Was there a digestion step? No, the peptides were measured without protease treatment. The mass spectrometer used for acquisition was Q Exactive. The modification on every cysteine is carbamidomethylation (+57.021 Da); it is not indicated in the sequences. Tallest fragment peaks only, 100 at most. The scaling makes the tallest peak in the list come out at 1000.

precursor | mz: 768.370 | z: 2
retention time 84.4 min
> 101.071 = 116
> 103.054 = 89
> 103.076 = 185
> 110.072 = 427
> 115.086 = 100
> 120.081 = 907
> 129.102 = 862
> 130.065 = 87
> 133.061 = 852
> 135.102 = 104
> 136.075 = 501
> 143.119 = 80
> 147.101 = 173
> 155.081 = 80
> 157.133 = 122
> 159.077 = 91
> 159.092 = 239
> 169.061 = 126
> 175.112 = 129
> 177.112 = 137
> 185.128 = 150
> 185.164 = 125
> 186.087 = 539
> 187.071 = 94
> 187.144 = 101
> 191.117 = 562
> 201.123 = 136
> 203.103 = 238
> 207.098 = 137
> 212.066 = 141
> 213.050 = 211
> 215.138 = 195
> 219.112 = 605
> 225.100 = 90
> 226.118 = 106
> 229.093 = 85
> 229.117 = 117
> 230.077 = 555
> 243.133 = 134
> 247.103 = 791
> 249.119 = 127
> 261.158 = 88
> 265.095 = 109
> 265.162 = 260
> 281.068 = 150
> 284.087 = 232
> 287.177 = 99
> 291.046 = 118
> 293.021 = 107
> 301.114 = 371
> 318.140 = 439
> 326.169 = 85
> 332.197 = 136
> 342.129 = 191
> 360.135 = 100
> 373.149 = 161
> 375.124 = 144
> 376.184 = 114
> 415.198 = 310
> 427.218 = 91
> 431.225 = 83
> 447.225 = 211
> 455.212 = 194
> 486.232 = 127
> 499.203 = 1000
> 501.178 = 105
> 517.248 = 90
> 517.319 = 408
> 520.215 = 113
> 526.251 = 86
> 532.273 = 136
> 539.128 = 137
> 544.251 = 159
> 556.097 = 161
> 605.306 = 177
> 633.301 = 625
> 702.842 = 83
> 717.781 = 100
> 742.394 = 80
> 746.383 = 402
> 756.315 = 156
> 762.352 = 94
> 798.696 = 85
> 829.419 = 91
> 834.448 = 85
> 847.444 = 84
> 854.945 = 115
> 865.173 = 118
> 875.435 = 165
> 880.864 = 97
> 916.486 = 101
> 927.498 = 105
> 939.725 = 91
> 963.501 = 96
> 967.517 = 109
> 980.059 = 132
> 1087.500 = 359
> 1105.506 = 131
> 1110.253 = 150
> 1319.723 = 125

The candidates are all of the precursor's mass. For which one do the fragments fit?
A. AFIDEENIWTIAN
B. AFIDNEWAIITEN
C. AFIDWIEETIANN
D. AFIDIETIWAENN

Option C, AFIDWIEETIANN. Count of matched b and y ions: 4 for A, 4 for B, 12 for C and 5 for D.

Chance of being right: 99%
Annotated peaks:
immonium F 120.081
y1 133.061
immonium W 159.092
a2 191.117
b2 219.112
y2-H2O 229.093
y2-NH3 230.077
y2 247.103
y3-NH3 301.114
y3 318.140
b3 332.197
int(FID) 376.184
int(IDW) 415.198
y4 431.225
b4 447.225
y5 532.273
a5 605.306
b5 633.301
b6 746.383
b7 875.435
b9-H2O 1087.500
b9 1105.506